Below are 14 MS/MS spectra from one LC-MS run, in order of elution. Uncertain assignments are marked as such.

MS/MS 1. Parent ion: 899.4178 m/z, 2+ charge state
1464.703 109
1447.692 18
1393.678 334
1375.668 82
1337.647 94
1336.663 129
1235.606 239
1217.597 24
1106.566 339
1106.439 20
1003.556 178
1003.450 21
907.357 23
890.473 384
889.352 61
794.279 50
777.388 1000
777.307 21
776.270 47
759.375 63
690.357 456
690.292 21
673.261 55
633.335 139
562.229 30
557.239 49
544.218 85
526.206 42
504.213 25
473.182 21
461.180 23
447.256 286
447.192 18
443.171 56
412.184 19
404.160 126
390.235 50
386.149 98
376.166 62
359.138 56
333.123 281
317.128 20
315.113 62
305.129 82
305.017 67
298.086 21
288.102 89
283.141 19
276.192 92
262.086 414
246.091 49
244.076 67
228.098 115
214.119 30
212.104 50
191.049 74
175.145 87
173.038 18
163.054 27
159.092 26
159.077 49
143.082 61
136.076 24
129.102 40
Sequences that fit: no confident match

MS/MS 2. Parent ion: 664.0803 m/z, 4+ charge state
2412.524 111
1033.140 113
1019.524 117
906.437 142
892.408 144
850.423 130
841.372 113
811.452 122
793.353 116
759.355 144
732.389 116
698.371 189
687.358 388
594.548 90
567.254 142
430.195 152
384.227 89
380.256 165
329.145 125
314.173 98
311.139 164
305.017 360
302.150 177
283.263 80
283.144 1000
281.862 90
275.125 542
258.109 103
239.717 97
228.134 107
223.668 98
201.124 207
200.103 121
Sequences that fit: unidentified

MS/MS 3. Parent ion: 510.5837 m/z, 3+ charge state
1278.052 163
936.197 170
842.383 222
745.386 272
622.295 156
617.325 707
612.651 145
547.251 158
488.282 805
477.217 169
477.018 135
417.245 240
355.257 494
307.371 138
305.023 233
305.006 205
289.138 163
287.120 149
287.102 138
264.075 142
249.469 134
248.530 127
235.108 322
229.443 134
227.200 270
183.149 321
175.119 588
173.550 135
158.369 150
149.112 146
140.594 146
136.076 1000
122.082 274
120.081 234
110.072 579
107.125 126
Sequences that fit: unknown

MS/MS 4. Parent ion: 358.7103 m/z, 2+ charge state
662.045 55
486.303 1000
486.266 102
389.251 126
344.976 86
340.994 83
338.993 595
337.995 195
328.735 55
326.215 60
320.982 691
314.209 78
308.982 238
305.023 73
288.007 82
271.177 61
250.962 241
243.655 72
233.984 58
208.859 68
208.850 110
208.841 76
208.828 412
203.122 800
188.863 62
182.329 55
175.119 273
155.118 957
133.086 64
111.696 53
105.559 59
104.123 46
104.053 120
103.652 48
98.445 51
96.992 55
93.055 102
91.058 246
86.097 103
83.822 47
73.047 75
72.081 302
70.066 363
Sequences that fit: no reliable match

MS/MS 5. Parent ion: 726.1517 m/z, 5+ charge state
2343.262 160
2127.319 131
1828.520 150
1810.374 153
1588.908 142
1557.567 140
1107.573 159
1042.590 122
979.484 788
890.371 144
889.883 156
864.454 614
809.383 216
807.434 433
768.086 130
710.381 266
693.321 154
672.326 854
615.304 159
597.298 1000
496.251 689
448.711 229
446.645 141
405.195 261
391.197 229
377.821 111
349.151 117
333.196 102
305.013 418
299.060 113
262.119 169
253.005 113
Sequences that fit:
1) RMVNNGHSFNVEYDDSQDKAVLKDGPLTGTYR	90%
From protein: Carbonic anhydrase 2 (CA2, P00921)
Peak annotations:
2343.262 160 <unknown>
2127.319 131 <unknown>
1828.520 150 <unknown>
1810.374 153 <unknown>
1588.908 142 <unknown>
1557.567 140 <unknown>
1107.573 159 <y10>
1042.590 122 <unknown>
979.484 788 <y9>
890.371 144 <unknown>
889.883 156 <b15++>
864.454 614 <y8>
809.383 216 <b7>
807.434 433 <y7>
768.086 130 <unknown>
710.381 266 <y6>
693.321 154 <b12++>
672.326 854 <b6>
615.304 159 <b5>
597.298 1000 <y5>
496.251 689 <y4>
448.711 229 <b8++>
446.645 141 <unknown>
405.195 261 <b7++>
391.197 229 <unknown>
377.821 111 <unknown>
349.151 117 <internal SFN>
333.196 102 <unknown>
305.013 418 <unknown>
299.060 113 <unknown>
262.119 169 <internal FN>
253.005 113 <unknown>

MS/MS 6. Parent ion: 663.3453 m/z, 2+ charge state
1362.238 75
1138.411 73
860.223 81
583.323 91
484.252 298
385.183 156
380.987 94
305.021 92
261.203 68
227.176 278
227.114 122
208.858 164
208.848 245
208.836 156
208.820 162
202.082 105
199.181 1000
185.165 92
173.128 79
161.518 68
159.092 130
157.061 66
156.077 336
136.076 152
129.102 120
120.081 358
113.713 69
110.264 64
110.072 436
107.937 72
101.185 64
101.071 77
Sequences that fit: no peptide assigned

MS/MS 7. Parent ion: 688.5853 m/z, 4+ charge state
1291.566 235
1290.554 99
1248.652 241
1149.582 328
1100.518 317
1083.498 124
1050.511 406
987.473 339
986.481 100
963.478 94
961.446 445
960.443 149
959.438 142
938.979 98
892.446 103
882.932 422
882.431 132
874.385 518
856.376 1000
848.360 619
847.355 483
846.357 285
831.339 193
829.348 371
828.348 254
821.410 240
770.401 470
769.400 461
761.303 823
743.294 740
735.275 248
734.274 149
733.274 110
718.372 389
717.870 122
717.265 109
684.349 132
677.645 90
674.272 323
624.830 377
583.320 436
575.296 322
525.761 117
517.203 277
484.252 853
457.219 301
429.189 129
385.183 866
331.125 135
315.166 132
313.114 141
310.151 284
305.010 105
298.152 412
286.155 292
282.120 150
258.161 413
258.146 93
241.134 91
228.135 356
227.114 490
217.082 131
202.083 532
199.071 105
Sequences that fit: unidentified

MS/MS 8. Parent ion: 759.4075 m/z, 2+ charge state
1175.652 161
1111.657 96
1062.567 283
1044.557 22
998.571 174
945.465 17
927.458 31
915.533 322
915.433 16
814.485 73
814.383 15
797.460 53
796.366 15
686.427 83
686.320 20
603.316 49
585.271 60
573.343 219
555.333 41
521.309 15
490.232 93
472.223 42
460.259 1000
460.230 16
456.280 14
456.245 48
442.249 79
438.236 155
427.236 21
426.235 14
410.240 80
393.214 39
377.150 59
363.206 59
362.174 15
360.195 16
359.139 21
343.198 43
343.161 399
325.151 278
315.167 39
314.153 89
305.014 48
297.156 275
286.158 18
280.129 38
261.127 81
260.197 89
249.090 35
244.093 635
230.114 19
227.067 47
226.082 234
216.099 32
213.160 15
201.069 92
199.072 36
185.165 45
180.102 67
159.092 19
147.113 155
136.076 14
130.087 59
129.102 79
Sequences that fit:
1) ENVIM(+15.99)TQILPCIK	99%
From protein: Serine/threonine-protein phosphatase 2A 65 kDa regulatory subunit A alpha isoform (Ppp2r1a, Q76MZ3)
Peak annotations:
1175.652 161 <y10>
1111.657 96 <y10-CH4SO>
1062.567 283 <y9>
1044.557 22 <y9-H2O>
998.571 174 <y9-CH4SO>
945.465 17 <b8>
927.458 31 <b8-H2O>
915.533 322 <y8>
915.433 16 <unknown>
814.485 73 <y7>
814.383 15 <b7-H2O>
797.460 53 <y7-NH3>
796.366 15 <unknown>
686.427 83 <y6>
686.320 20 <b6-H2O>
603.316 49 <unknown>
585.271 60 <b5-H2O>
573.343 219 <y5>
555.333 41 <unknown>
521.309 15 <unknown>
490.232 93 <internal IM(+15.99)TQ>
472.223 42 <unknown>
460.259 1000 <y4>
460.230 16 <unknown>
456.280 14 <internal TQIL>
456.245 48 <b4>
442.249 79 <y4-H2O>
438.236 155 <b4-H2O>
427.236 21 <internal ILPC>
426.235 14 <unknown>
410.240 80 <unknown>
393.214 39 <unknown>
377.150 59 <internal M(+15.99)TQ>
363.206 59 <y3>
362.174 15 <internal IM(+15.99)T>
360.195 16 <internal VIM(+15.99)>
359.139 21 <internal M(+15.99)TQ-H2O>
343.198 43 <internal TQI>
343.161 399 <b3>
325.151 278 <b3-H2O>
315.167 39 <a3>
314.153 89 <internal LPC>
305.014 48 <unknown>
297.156 275 <unknown>
286.158 18 <unknown>
280.129 38 <unknown>
261.127 81 <internal IM(+15.99)>
260.197 89 <y2>
249.090 35 <internal M(+15.99)T>
244.093 635 <b2>
230.114 19 <internal TQ>
227.067 47 <b2-NH3>
226.082 234 <b2-H2O>
216.099 32 <a2>
213.160 15 <internal VI>
201.069 92 <internal PC>
199.072 36 <unknown>
185.165 45 <internal VI-CO>
180.102 67 <unknown>
159.092 19 <unknown>
147.113 155 <y1>
136.076 14 <unknown>
130.087 59 <y1-NH3>
129.102 79 <y1-H2O>

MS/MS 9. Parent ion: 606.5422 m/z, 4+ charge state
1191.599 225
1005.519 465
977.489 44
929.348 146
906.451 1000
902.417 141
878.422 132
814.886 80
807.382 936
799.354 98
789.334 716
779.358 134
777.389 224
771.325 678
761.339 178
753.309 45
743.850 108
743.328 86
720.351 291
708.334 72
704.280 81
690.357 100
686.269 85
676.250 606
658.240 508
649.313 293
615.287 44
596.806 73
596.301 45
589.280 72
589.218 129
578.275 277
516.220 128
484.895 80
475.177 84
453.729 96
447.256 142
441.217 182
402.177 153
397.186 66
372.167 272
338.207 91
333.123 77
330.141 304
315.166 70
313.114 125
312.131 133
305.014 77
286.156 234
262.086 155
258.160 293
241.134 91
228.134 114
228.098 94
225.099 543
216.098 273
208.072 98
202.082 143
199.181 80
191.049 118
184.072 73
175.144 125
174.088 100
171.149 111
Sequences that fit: no reliable match

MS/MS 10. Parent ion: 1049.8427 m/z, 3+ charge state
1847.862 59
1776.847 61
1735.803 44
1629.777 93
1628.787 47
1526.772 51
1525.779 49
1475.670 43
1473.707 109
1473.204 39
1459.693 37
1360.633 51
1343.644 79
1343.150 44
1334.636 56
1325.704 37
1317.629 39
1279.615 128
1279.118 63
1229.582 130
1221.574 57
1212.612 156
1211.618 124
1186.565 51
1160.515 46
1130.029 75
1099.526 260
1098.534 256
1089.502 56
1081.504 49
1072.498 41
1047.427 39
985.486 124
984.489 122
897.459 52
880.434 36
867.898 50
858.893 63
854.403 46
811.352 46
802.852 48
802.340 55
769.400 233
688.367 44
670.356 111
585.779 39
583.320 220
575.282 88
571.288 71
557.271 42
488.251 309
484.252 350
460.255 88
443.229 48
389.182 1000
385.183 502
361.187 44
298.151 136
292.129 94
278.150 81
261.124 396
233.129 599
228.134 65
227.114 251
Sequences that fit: no confident match

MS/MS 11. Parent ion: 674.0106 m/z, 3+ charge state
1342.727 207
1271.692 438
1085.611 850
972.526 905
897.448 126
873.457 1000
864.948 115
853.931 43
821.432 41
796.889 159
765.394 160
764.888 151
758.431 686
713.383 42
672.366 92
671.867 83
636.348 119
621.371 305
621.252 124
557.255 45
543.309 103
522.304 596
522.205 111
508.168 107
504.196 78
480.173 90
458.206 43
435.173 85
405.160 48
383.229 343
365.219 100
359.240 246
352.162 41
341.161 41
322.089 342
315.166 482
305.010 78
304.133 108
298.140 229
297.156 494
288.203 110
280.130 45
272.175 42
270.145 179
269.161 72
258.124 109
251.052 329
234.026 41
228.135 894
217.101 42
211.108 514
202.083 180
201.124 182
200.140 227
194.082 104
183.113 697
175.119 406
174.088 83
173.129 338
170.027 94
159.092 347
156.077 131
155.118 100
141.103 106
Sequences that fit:
1) LNSLCM(+15.99)AWLVDHVYAIR	99%
Peak annotations:
1342.727 207 <y11>
1271.692 438 <y10>
1085.611 850 <y9>
972.526 905 <y8>
897.448 126 <unknown>
873.457 1000 <y7>
864.948 115 <unknown>
853.931 43 <unknown>
821.432 41 <unknown>
796.889 159 <y13++>
765.394 160 <y13-CH4SO++ isotope>
764.888 151 <y13-CH4SO++>
758.431 686 <y6>
713.383 42 <unknown>
672.366 92 <y11++ isotope>
671.867 83 <y11++>
636.348 119 <y10++>
621.371 305 <y5>
621.252 124 <unknown>
557.255 45 <unknown>
543.309 103 <y9++>
522.304 596 <y4>
522.205 111 <unknown>
508.168 107 <internal CM(+15.99)AW>
504.196 78 <unknown>
480.173 90 <unknown>
458.206 43 <unknown>
435.173 85 <internal LCM(+15.99)A>
405.160 48 <internal M(+15.99)AW>
383.229 343 <unknown>
365.219 100 <unknown>
359.240 246 <y3>
352.162 41 <internal VDH>
341.161 41 <unknown>
322.089 342 <internal CM(+15.99)A>
315.166 482 <b3>
305.010 78 <unknown>
304.133 108 <internal SLC>
298.140 229 <b3-NH3>
297.156 494 <b3-H2O>
288.203 110 <y2>
280.130 45 <unknown>
272.175 42 <unknown>
270.145 179 <unknown>
269.161 72 <unknown>
258.124 109 <internal AW>
251.052 329 <internal CM(+15.99)>
234.026 41 <unknown>
228.135 894 <b2>
217.101 42 <internal LC>
211.108 514 <b2-NH3>
202.083 180 <internal NS>
201.124 182 <internal SL>
200.140 227 <a2>
194.082 104 <unknown>
183.113 697 <internal SL-H2O>
175.119 406 <y1>
174.088 83 <internal NS-CO>
173.129 338 <internal SL-CO>
170.027 94 <unknown>
159.092 347 <imm(W)>
156.077 131 <unknown>
155.118 100 <unknown>
141.103 106 <unknown>

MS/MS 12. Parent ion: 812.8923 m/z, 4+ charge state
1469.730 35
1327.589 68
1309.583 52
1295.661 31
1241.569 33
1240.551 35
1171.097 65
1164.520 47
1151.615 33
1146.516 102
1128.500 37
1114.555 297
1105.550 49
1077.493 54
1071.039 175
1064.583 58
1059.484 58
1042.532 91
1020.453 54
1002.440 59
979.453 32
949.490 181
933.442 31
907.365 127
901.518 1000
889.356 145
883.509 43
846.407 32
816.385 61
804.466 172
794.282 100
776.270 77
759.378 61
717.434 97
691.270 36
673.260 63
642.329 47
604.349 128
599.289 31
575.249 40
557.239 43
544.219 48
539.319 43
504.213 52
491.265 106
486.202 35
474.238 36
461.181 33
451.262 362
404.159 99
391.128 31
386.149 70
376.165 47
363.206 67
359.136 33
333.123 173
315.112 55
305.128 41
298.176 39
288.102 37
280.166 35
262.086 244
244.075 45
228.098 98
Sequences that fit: none found

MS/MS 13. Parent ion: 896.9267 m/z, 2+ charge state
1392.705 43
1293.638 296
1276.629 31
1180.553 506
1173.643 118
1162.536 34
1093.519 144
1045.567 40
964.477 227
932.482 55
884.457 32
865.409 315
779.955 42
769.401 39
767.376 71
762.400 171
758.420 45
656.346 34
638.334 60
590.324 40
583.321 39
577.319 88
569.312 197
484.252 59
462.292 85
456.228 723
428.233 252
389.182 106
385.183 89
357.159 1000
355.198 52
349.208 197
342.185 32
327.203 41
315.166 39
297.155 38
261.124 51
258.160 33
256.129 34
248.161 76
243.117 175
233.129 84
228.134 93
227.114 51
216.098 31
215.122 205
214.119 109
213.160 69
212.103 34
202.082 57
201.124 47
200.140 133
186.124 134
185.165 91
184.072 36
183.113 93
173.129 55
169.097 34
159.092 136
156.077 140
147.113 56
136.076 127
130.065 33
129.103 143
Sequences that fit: none found

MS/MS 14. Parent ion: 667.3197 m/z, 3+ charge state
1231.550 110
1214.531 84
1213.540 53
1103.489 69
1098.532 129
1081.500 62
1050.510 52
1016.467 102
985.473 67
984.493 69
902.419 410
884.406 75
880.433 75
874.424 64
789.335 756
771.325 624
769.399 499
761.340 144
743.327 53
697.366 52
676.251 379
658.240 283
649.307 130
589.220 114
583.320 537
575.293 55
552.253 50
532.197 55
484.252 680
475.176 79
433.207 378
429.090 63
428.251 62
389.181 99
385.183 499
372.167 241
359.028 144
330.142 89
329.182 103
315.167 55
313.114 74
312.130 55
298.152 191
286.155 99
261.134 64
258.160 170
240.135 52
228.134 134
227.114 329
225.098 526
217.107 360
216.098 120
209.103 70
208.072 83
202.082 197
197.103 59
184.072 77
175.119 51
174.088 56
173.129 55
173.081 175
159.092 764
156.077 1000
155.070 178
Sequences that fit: unknown

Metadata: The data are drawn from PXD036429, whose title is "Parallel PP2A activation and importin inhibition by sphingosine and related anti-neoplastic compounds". The sample was sourced from Mus musculus. The study identifies protein targets of sphingosine-like anti-cancer compounds (SH-BC-893, FTY720, sphingosine), finding the PP2A scaffold PPP2R1A and several importins. This run belongs to the crosslinking experiments: recombinant PPP2R1A was UV-crosslinked to the photoactivatable probe 893-diazirine and digested with trypsin to map the crosslinked residues. Recombinant protein UV-crosslinked with 893-diazirine, trypsin digested; nanoLC C18 (5-35% acetonitrile, 0.2% formic acid), data-dependent HCD MS/MS on Q Exactive HF. Recorded for this sample: material: recombinant PPP2R1A protein; treatment: 893-diazirine UV crosslinking; dose: 10 µM probe. The proteins were cleaved with trypsin. Instrument = Q Exactive HF; fragmentation = HCD.